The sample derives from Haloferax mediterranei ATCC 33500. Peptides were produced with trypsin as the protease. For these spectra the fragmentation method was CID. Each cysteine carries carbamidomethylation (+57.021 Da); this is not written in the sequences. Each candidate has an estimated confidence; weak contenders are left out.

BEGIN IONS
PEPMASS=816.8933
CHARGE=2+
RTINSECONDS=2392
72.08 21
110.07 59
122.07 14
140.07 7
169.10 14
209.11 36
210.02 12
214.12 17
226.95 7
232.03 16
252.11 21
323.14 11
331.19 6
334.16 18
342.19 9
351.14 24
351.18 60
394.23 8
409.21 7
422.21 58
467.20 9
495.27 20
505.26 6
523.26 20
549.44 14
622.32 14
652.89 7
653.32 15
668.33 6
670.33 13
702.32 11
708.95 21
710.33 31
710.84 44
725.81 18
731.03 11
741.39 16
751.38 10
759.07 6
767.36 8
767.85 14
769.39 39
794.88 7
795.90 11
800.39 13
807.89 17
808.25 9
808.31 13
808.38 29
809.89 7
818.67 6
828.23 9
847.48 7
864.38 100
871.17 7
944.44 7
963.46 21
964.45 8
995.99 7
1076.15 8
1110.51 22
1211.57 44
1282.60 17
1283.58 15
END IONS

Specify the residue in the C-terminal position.
That is arginine (R).

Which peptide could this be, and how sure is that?
VNHATFVPENDAYR, 99%

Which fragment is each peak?
72.08 immonium V | 110.07 immonium H | 214.12 b2 | 252.11 NH internal | 334.16 b3-NH3 | 351.18 b3 | 422.21 b4 | 495.27 a5 | 505.26 b5-H2O | 523.26 b5 | 653.32 b6-NH3 | 670.33 b6 | 710.33 y12++ | 710.84 y12++ 13C | 751.38 b7-H2O | 767.36 y13++ | 767.85 y13++ 13C | 769.39 b7 | 807.89 precursor-H2O++ | 808.38 precursor-NH3++ | 864.38 y7 | 963.46 y8 | 1110.51 y9 | 1211.57 y10 | 1282.60 y11

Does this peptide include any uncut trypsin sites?
None present.